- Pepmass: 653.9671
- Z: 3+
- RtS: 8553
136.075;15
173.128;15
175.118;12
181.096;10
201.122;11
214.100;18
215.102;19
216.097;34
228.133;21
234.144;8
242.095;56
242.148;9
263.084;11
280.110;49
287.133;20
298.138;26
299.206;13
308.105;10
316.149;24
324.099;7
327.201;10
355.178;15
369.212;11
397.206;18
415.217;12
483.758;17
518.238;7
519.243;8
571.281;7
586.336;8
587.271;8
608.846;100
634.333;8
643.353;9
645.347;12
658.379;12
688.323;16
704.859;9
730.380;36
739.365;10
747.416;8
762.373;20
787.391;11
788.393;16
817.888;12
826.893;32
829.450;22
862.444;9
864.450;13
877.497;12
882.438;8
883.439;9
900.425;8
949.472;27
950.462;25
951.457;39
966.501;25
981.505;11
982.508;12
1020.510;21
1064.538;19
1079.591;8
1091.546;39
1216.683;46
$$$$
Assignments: y1 +R at 175.118 | y7 at 643.353 | y8 +S at 730.380 | y9 +V at 829.450 | y10 +H at 966.501 | y10++ at 483.758 | y11 +I at 1079.591 | y14++ +DDV at 704.859 | y15++ +D at 762.373 | y16++ +E at 826.893 | y17++ +F at 900.425 | b2 +C(cam)F at 308.105 | y10-NH3 at 949.472 | y16-H2O++ at 817.888 | a2 at 280.110
Proposed peptide: C(cam)FEDDDVIHVSGSVGPAR
Probability correct: 99%
Molecular formula: C82H126N24O30S
Theoretical neutral mass: 1958.8792 Da
Intensity explained: 25%
Backbone bonds with an ion: 10 of 17
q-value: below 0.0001
Observed mass: 1958.879 Da

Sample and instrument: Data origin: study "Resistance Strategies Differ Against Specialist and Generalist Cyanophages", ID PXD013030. Experimental condition: organism: Synechococcus; treatment: cyanophage infection. Digested with trypsin. Note that the data were acquired on Q Exactive with HCD fragmentation.